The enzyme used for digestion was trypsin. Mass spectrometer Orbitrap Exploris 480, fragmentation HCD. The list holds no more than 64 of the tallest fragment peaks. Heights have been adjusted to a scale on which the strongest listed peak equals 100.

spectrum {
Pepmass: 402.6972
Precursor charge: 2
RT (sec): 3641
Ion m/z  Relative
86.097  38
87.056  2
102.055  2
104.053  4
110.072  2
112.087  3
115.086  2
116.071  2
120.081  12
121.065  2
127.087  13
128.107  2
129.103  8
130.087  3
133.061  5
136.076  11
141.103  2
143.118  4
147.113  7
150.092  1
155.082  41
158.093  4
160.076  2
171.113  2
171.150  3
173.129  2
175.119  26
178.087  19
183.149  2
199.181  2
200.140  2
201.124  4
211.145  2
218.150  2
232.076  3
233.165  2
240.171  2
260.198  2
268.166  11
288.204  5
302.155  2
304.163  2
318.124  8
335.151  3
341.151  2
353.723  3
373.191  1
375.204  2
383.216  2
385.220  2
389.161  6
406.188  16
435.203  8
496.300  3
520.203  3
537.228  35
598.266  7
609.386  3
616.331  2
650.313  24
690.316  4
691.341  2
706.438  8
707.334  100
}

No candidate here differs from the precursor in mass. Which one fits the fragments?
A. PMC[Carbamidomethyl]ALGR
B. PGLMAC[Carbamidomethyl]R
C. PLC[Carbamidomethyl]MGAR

B, namely PGLMAC[Carbamidomethyl]R.

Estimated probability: 0.99
Peaks accounted for: 175.119 (y1); 335.151 (y2); 406.188 (y3); 537.228 (y4); 650.313 (y5); 707.334 (y6); 155.082 (b2); 268.166 (b3); 158.093 (y1-NH3); 318.124 (y2-NH3); 389.161 (y3-NH3); 520.203 (y4-NH3); 127.087 (a2); 240.171 (a3); 143.118 (int(GL-CO)); 171.113 (int(GL)); 232.076 (int(AC[Carbamidomethyl])); 302.155 (int(GLM)); 373.191 (int(GLMA)); 86.097 (Imm-L/I); 104.053 (Imm-M); 112.087 (Imm-R-NH3)